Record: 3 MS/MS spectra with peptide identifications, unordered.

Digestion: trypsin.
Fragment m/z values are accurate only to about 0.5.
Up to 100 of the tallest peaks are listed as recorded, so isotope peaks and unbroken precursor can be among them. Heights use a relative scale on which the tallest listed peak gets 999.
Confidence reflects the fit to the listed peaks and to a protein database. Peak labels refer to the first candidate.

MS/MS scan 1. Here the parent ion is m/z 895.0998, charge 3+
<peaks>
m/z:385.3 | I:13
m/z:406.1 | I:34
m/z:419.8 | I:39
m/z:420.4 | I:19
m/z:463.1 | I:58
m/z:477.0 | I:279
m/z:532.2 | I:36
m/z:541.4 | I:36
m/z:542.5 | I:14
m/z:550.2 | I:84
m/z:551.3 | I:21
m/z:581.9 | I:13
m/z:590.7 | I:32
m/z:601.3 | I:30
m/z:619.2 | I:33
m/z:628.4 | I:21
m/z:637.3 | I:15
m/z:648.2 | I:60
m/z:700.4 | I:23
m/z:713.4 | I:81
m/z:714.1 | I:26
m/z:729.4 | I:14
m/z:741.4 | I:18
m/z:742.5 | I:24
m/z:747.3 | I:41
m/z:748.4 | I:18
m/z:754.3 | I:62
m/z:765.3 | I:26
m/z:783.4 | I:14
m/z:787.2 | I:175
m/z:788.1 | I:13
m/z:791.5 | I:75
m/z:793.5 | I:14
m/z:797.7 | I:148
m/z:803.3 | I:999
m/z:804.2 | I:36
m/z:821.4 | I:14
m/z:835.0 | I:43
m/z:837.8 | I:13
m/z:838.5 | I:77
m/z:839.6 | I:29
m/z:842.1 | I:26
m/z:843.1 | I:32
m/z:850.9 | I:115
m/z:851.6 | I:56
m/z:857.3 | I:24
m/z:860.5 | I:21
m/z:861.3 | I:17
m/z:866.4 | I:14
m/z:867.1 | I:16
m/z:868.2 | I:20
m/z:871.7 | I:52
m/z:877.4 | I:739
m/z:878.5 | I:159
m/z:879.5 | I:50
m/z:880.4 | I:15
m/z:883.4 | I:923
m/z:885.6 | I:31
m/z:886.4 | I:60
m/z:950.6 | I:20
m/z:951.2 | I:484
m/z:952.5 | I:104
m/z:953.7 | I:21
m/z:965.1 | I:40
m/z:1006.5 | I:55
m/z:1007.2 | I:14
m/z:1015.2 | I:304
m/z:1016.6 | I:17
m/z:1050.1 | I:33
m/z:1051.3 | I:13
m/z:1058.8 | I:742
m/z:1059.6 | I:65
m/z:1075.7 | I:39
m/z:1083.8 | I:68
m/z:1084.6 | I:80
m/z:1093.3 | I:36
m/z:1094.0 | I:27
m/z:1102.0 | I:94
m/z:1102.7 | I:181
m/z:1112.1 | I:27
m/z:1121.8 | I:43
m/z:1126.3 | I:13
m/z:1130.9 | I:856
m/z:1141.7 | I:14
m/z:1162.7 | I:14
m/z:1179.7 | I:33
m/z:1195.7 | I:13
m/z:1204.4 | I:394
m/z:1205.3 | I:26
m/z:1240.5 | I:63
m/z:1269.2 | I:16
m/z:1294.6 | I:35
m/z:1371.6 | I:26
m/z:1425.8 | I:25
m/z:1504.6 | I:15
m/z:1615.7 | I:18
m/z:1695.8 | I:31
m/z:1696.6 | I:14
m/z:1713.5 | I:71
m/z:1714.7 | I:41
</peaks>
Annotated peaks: y5 at 541.4, y6 at 628.4, y8 at 838.5, y8^2+ at 419.8, y9 at 952.5, y9^2+ at 477.0, y11 at 1179.7, y12 at 1294.6, y13 at 1425.8, y13^2+ at 713.4, y14^2+ at 787.2, y15^2+ at 850.9, y17^2+ at 951.2, y18^2+ at 1015.2, y19^2+ at 1058.8, y20^2+ at 1102.0, y21^2+ at 1130.9, y22^2+ at 1204.4, y22^3+ at 803.3, b13 at 1504.6, b3-18 at 406.1, b4-18 at 463.1, b5-18 at 550.2, b7-18 at 765.3, b11-18 at 1240.5, y5 isotope at 542.5, b5-18 isotope at 551.3, y8 isotope at 839.6, y9 isotope at 953.7
Matches:
1. EFFGSSQLSQFMDQVNPLSGVTHK - 0.99
Monoisotopic mass: 2682.2748 Da | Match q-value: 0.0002

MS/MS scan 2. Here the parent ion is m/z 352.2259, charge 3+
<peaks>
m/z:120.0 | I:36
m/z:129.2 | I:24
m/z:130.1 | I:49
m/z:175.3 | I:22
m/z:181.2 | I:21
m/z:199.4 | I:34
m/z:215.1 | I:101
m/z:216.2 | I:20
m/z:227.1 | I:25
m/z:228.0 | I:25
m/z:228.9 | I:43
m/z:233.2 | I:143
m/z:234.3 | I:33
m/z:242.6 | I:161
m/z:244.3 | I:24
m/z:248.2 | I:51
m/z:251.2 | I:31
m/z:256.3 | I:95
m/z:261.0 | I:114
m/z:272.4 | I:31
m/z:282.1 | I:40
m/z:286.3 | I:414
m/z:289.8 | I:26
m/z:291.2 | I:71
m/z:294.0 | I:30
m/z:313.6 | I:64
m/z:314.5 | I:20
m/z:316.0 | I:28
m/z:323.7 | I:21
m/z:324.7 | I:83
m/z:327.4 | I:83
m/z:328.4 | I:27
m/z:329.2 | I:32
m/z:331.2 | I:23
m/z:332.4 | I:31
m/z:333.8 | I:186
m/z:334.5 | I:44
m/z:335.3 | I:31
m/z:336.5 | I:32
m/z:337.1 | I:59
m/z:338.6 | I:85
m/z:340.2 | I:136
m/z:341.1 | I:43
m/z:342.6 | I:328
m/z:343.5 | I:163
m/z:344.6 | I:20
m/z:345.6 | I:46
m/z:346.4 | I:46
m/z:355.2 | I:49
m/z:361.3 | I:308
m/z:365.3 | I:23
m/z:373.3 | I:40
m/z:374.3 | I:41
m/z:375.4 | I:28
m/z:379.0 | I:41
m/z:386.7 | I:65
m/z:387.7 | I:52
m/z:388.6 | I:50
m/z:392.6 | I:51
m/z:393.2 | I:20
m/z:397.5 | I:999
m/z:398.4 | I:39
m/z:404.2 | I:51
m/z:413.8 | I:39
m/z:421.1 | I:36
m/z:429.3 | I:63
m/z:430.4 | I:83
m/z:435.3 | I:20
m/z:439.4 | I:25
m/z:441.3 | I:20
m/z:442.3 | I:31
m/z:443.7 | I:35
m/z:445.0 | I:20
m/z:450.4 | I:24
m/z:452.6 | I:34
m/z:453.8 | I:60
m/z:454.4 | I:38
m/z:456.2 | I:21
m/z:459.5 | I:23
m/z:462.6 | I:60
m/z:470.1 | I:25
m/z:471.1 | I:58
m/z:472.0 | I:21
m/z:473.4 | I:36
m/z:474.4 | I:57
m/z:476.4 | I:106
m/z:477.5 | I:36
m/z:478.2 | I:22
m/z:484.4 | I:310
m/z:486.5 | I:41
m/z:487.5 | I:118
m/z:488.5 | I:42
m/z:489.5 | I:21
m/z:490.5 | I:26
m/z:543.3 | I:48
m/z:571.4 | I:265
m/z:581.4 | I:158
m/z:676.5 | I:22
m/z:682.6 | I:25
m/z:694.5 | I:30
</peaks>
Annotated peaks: y2 at 248.2, y3 at 361.3, y4 at 474.4, y5 at 571.4, y5^2+ at 286.3, b2 at 256.3, b3 at 355.2, b4 at 484.4, b4^2+ at 242.6, b5 at 581.4, b6 at 694.5, a3 at 327.4
Matches:
1. RVVEPLITK - 0.99
Monoisotopic mass: 1053.6546 Da | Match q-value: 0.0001

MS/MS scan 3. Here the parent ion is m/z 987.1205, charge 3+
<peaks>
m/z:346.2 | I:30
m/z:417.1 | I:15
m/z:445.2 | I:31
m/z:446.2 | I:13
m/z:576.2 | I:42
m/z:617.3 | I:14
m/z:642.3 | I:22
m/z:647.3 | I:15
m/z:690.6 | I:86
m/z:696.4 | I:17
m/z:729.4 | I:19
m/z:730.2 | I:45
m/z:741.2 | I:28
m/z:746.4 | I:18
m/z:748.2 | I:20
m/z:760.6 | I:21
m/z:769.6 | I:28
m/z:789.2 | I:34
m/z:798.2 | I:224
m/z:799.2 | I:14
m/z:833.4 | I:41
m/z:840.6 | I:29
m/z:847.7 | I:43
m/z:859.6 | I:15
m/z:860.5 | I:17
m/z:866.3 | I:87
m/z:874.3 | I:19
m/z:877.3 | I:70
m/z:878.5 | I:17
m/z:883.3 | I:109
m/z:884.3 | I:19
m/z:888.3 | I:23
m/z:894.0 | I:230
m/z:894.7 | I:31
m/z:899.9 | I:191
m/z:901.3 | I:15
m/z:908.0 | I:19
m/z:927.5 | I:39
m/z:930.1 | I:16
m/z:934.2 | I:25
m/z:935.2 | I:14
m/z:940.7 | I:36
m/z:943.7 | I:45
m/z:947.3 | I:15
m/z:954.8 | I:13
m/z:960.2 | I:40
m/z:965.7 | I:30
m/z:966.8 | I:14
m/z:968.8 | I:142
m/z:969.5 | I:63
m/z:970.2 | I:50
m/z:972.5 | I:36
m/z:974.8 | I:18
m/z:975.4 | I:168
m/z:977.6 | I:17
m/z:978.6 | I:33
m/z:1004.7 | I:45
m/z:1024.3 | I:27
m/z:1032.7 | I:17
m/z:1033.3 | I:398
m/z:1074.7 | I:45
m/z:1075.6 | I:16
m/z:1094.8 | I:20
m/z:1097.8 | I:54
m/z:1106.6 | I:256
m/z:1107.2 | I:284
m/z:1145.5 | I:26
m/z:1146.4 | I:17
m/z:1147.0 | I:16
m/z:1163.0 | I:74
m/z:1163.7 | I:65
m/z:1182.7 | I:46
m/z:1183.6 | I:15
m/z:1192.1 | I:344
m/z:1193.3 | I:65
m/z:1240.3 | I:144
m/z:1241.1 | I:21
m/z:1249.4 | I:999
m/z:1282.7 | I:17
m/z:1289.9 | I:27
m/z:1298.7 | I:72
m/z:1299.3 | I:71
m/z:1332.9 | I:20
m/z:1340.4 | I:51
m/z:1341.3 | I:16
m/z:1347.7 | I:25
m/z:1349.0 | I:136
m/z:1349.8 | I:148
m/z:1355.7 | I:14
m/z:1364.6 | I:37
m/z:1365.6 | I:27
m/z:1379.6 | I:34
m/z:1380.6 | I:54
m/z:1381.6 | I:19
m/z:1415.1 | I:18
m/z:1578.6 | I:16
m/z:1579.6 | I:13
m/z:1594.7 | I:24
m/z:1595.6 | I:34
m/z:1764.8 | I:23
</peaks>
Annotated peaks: y9 at 927.5, y10 at 1074.7, y11 at 1145.5, y13 at 1379.6, y13^2+ at 690.6, y15^2+ at 769.6, y16 at 1594.7, y16^2+ at 798.2, y17^2+ at 847.7, y18 at 1764.8, y18^2+ at 883.3, y19^2+ at 940.7, y20^2+ at 968.8, y22^2+ at 1033.3, y23^2+ at 1106.6, y24^2+ at 1163.0, y28^2+ at 1349.0, b14 at 1364.6, b26^2+ at 1249.4, b3-18 at 346.2, b7-17 at 730.2, b8-17 at 877.3, b14-17 at 1347.7, b26-18^2+ or y26-17^2+ at 1240.3, b8-17 isotope at 878.5, y10 isotope at 1075.6, y11 isotope at 1146.4, b14 isotope at 1365.6
Matches:
1. MMTVNGLFGAGDAVGGTPHAFSSGSFTEGR at M+1 - 0.90
Monoisotopic mass: 2957.3436 Da